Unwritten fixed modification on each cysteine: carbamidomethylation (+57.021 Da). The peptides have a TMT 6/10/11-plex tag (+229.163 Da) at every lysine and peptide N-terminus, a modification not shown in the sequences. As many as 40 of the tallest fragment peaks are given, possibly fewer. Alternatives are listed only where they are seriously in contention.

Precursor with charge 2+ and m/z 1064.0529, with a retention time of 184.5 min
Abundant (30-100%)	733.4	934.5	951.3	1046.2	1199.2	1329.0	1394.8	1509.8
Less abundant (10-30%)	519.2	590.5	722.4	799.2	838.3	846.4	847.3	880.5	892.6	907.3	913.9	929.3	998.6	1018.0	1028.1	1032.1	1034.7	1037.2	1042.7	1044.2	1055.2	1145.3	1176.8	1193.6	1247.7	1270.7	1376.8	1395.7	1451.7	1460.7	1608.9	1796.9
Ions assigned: 934.5 [y(10)], 1176.8 [y(12) +LE], 1247.7 [y(13) +A], 1394.8 [y(14) +F], 1509.8 [y(15) +D], 1608.9 [y(16) +V], 1796.9 [y(18) +GM], 519.2 [b(3) +TGM], 880.5 [b(6) +VDF], 1193.6 [b(9) +ALE], 1451.7 [b(13)], 590.5 [a(4)], 733.4 [y(7) or b(5)], 1376.8 [y(14)-H2O or b(12)-H2O], 1055.2 [precursor-H2O^2], 1395.7 [y(14) M+1]
Candidates, best first:
  TGMVDFALESGGGSILSTR (secure)
Formula: C88[13C]4H152N23[15N]O31S; Theoretical neutral mass: 2126.0881 Da; Precursor mass error: +1.5 ppm; Matched intensity: 53%; Protein's organism: Homo sapiens

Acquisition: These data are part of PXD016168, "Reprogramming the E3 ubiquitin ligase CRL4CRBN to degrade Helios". Organism of origin: Homo sapiens. Sample conditions: run type: fraction series; strain: Jurkat; material: cells; health: T-cell acute lymphoblastic leukemia cell line; time: 4 hours; tmt channels: vehicle (DMSO) x3, ALV1 1 µM, ALV2 1 µM; fraction: 19. Proteolytic enzyme: trypsin. Instrument: Orbitrap Fusion Lumos (fragmentation by CID). Expect fragment mass errors of up to 0.5 m/z.